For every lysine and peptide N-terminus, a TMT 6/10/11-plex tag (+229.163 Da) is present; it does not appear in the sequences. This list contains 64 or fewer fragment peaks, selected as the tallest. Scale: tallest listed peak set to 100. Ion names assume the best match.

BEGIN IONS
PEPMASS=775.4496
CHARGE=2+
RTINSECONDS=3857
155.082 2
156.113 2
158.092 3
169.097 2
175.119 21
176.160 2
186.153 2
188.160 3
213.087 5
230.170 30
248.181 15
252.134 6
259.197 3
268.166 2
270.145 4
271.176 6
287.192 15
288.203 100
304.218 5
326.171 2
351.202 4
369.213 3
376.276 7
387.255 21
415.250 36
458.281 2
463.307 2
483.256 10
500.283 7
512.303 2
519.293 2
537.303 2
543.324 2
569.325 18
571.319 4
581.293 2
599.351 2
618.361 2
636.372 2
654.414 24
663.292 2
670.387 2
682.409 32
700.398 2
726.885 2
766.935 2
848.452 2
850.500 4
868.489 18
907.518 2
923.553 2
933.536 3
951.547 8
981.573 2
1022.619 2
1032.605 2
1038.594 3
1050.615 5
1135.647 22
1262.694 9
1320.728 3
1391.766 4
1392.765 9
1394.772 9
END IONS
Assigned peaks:
y1 +R 175.12
y2 +I 288.20
y4 +PD 500.28
y5 +V 599.35
y6 +T 700.40
y8 +PA 868.49
y9 +L 981.57
y10 +G 1038.59
y11 +P 1135.65
b1 +G 287.19
b2 +Q 415.25
b3 +P 512.30
b4 +G 569.33
b5 +L 682.41
b7 +PA 850.50
b8 +T 951.55
b9 +V 1050.62
b11 +PD 1262.69
y1-NH3 158.09
y2-NH3 271.18
y4-NH3 483.26
b8-H2O 933.54
b9-H2O 1032.61
a1 259.20
a2 387.26
a5 654.41
a8 923.55
a9 1022.62
prec-NH3²⁺ 766.94
int PG 155.08
int PA 169.10
int PD 213.09
int PAT-H2O 252.13
int PGL 268.17
int PAT 270.15
int PDI 326.17
int PATV 369.21
int PGLPAT 537.30
int PATVPD 581.29
whole tag 230.17
Plausible peptides:
- GQPGLPATVPDIR: confident, 99%
Mods: only the fixed ones; Elemental formula: C66[13C]4H117N18[15N]O20; Calculated monoisotopic mass: 1548.8827 Da; Intensity explained: 83%; Neutral mass: 1548.885 Da

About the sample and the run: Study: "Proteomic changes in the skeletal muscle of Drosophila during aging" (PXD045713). This sample is of Drosophila melanogaster origin. The sample: run type: fraction series; strain: w1118; material: thorax (skeletal muscle), male; mixed conditions: age 1 week and 8 weeks; fraction: 15. The enzyme used for digestion was trypsin. For these measurements the instrument was Orbitrap Fusion and fragmentation was done by HCD.